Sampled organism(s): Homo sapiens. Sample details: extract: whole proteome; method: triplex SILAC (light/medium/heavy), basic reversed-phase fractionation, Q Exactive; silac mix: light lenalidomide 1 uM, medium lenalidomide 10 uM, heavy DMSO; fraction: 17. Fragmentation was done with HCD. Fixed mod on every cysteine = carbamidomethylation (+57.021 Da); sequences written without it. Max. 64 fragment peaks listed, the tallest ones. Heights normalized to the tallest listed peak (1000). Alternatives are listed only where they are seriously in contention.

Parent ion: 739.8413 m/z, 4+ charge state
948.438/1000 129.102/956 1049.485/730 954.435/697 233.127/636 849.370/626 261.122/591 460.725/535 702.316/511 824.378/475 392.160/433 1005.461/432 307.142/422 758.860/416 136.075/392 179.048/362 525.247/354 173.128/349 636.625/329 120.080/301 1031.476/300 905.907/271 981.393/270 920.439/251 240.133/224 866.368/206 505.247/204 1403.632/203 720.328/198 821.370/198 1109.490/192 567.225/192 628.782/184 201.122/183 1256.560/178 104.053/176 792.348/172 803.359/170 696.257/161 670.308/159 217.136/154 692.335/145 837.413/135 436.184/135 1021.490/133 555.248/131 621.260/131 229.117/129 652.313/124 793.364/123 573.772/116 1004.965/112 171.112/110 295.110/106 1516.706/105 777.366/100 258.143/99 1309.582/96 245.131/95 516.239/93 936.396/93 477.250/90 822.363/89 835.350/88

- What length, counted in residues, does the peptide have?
  Its length is 24 residues.

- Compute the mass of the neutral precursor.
  (m/z − 1.00728) × 4 = 2955.336 Da.

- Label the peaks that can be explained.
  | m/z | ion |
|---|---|
| 104.05 | imm(M) |
| 120.08 | imm(F) |
| 136.08 | imm(Y) |
| 171.11 | GL internal |
| 179.05 | y1 |
| 201.12 | a2 |
| 217.14 | MI-CO internal |
| 229.12 | b2 |
| 233.13 | PY-CO internal |
| 240.13 | EK-H2O internal |
| 245.13 | MI internal |
| 258.14 | EK internal |
| 261.12 | PY internal |
| 295.11 | YM internal |
| 307.14 | y2 |
| 392.16 | PYM internal |
| 436.18 | y3 |
| 505.25 | PYMI internal |
| 516.24 | b9-H2O^2+ |
| 525.25 | b9^2+ |
| 555.25 | y9^2+ |
| 567.23 | y4 |
| 573.77 | b10^2+ |
| 628.78 | y10^2+ |
| 636.63 | y15^3+ |
| 652.31 | PYMIF internal |
| 670.31 | y16^3+ |
| 702.32 | y11^2+ |
| 758.86 | y12^2+ |
| 777.37 | b13^2+ |
| 792.35 | b6 |
| 821.37 | a7 |
| 824.38 | y13^2+ |
| 849.37 | b7 |
| 866.37 | y7 |
| 905.91 | y14^2+ |
| 920.44 | a8 |
| 948.44 | b8 |
| 954.44 | y15^2+ |
| 981.39 | y8 |
| 1004.97 | y16^2+ |
| 1021.49 | a9 |
| 1031.48 | b9-H2O |
| 1049.49 | b9 |
| 1109.49 | y9 |
| 1256.56 | y10 |
| 1403.63 | y11 |
| 1516.71 | y12 |

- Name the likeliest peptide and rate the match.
  LDYREDGVTPYMIFFKDGLEMEKC
Assignment confidence: secure, 99%

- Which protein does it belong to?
  Translationally-controlled tumor protein (TPT1, P13693), residues 149 to 172.

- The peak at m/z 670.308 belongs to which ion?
  m/z 670.308, ion y16^3+, the last 16 residues (TPYMIFFKDGLEMEKC), charge 3+.